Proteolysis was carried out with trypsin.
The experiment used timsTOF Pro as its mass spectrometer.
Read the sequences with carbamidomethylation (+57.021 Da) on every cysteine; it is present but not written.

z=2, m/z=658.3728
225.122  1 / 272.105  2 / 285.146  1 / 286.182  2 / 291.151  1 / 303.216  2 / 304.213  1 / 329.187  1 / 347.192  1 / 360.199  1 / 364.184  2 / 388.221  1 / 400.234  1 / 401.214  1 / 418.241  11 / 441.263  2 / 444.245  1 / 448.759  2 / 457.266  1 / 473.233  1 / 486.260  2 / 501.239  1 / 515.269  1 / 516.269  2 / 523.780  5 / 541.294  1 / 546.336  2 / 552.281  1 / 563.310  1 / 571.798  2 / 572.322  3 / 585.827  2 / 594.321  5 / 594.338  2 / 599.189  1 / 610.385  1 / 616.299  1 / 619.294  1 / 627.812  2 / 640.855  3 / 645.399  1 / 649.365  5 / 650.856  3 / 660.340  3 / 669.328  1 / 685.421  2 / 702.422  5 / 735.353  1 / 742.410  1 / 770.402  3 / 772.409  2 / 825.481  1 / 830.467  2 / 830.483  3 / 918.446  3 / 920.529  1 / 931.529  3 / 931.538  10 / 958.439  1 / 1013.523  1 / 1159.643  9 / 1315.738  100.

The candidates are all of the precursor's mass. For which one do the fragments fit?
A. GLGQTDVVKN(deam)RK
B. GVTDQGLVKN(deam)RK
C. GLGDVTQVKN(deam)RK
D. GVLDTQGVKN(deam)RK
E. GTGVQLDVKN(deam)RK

Choice D, GVLDTQGVKN(deam)RK.

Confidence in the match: 99%
Peak identities: 303.216 = y(2), 418.241 = y(3), 546.336 = y(4), 645.399 = y(5), 702.422 = y(6), 830.483 = y(7), 931.529 = y(8), 523.780 = y(9)^2, 1159.643 = y(10), 486.260 = b(5), 770.402 = b(8), 1013.523 = b(10), 286.182 = y(2)-NH3, 401.214 = y(3)-NH3, 457.266 = y(8)-H2O^2, 515.269 = y(9)-NH3^2, 742.410 = a(8), 649.365 = p-H2O^2, 1315.738 = p